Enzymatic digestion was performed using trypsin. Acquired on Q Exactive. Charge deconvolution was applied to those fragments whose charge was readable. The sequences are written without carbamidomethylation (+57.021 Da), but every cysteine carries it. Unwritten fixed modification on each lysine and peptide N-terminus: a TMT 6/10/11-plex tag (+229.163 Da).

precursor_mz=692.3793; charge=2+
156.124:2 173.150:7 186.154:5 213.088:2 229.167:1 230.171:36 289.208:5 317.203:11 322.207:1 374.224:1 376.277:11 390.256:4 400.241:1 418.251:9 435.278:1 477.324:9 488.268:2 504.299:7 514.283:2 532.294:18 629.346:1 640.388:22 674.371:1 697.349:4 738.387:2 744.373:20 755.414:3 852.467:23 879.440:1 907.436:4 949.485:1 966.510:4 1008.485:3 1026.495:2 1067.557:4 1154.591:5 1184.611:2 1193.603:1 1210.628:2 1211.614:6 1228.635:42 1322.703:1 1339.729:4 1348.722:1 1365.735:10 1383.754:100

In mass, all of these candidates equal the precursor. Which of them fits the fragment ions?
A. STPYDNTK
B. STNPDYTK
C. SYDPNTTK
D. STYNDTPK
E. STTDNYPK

STNPDYTK (B).

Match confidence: high
Identified fragments: 1383.754 = precursor, 230.171 = intact tag, 852.467 = y5, 640.388 = y3, 744.373 = b5, 532.294 = b3, 376.277 = y1, 317.203 = b1, 477.324 = y2, 418.251 = b2, 504.299 = a3, 289.208 = a1, 390.256 = a2, 966.510 = y6, 907.436 = b6, 1067.557 = y7, 1008.485 = b7, 755.414 = y4, 213.088 = internal PD, 514.283 = b3-H2O, 738.387 = y4-NH3, 400.241 = b2-H2O, 879.440 = a6, 629.346 = b4, 949.485 = y6-NH3